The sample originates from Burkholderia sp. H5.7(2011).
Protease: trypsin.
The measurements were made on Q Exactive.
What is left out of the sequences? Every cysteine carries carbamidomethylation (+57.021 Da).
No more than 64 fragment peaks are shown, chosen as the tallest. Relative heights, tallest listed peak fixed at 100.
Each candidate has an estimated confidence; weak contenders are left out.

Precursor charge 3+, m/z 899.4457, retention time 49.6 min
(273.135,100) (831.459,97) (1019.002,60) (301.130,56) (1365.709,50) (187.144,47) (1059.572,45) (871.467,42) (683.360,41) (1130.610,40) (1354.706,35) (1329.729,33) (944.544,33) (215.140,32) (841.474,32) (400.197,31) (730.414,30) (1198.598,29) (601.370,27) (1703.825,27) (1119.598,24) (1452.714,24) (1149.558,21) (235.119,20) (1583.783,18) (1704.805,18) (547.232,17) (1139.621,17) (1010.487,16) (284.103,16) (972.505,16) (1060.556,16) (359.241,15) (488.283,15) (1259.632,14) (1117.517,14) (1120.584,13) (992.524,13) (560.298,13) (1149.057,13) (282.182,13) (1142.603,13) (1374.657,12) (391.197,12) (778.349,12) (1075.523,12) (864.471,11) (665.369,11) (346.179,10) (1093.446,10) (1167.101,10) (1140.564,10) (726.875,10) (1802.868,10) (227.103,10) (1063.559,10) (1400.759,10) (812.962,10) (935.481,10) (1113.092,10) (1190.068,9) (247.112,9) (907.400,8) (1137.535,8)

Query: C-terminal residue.
Arginine, R.

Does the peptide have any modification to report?
Yes, the peptide has oxidation on M4.

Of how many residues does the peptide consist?
It has 23 residues.

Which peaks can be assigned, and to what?
359.241 = y3, 488.283 = y4, 601.370 = y5, 730.414 = y6, 831.459 = y7, 944.544 = y8, 1059.572 = y9, 1130.610 = y10, 1259.632 = y11, 1374.657 = y12, 1703.825 = y15, 1802.868 = y16, 1019.002 = y18²⁺, 1075.523 = y19²⁺, 1149.057 = y20²⁺, 1198.598 = y21²⁺, 301.130 = b2, 400.197 = b3, 547.232 = b4, 1010.487 = y18-NH3²⁺, 1140.564 = y20-NH3²⁺, 1190.068 = y21-NH3²⁺, 284.103 = b2-NH3, 273.135 = a2, 187.144 = IT-CO internal, 215.140 = IT internal, 235.119 = PH internal, 247.112 = VM[Oxidation] internal, 1149.558 = y20²⁺ isotope

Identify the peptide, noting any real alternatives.
  NWVM[Oxidation]IPHVTNNDEADITELEALR | 0.99

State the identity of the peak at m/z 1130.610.
The annotation at m/z 1130.610 is y10, which stands for the last 10 residues (ADITELEALR), charge 1+.

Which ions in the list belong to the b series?
b2, b3 and b4.

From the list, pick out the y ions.
y3, y4, y5, y6, y7, y8, y9, y10, y11, y12, y15, y16, y18, y19, y20 and y21.